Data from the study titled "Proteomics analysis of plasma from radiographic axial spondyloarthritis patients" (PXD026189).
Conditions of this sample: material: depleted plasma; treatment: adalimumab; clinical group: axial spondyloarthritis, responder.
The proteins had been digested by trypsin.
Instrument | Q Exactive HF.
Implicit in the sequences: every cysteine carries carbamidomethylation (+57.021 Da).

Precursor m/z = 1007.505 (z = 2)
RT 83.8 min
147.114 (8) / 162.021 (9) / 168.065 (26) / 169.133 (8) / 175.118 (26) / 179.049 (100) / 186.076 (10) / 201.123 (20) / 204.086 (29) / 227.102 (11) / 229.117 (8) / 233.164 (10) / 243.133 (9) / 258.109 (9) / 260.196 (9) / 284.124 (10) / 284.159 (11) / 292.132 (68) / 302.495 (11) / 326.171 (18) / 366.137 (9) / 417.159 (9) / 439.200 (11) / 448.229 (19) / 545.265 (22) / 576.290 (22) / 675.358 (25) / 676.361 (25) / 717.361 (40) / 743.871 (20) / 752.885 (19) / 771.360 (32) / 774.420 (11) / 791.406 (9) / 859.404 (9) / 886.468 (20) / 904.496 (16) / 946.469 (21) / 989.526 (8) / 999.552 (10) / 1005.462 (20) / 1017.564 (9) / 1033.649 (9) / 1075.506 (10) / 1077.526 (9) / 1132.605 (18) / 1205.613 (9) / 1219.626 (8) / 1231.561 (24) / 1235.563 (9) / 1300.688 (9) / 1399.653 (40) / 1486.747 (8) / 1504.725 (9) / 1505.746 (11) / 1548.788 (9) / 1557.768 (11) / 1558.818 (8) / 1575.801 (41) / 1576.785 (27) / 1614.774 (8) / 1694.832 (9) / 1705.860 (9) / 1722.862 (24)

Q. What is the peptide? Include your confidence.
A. EVGTPHGIILDSVDAAFIC
ID confidence: almost certain

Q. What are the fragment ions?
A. 179.049 y1 | 292.132 y2 | 1575.801 b16 | 717.361 b14^2 | 1722.862 b17 | 743.871 b15-H2O^2 | 201.123 a2 | 886.468 b9-H2O | 752.885 b15^2 | 1132.605 b11 | 904.496 b9 | 439.200 y3 | 1557.768 b16-H2O | 999.552 b10-H2O | 258.109 internal-DAA | 1017.564 b10 | 417.159 internal-DSVD | 1300.688 b13-H2O | 791.406 b8 | 1486.747 b15-H2O | 1219.626 b12 | 229.117 b2